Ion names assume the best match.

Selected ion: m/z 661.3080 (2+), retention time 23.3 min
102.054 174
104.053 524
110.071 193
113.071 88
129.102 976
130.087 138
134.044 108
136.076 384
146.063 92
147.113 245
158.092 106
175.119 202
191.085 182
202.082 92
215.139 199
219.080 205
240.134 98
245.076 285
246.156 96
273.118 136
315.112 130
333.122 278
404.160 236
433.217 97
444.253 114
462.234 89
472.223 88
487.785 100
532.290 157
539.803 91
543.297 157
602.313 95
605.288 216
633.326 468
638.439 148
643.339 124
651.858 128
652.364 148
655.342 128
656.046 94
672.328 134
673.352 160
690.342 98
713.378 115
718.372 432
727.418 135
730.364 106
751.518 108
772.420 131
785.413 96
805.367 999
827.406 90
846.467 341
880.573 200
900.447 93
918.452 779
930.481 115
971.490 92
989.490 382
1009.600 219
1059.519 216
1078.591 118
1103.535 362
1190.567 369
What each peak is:
134.044: y1 +D
805.367: y7
918.452: y8 +L
989.490: y9 +A
1103.535: y10 +N
1190.567: y11 +S
219.080: b2 +MS
333.122: b3 +N
404.160: b4 +A
730.364: b7 +LGR
930.481: b9 +LS
1059.519: b10 +E
245.076: y2-H2O
900.447: y8-H2O
315.112: b3-H2O
191.085: a2
202.082: internal-SN
273.118: internal-SNA
102.054: imm E
104.053: imm M
Likeliest peptide: MSNALGRLSEED - 99%
Precursor error: +2.6 ppm
Share of listed intensity explained: 43%
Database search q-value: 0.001
Neutral mass: 1320.601 Da
Termini: one end was not made by the enzyme
Order not fixed by the main ion series: G6-R7, L8-S9

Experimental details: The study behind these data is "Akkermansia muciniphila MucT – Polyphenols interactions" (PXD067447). Taxonomy: Akkermansia muciniphila ATCC BAA-835. The sample: strain: MucT (ATCC BAA-835); material: cells; medium: basal medium; treatment: vehicle control; time: 12 h. Digestion: trypsin. Precursors were fragmented using HCD; instrument: Orbitrap Exploris 480.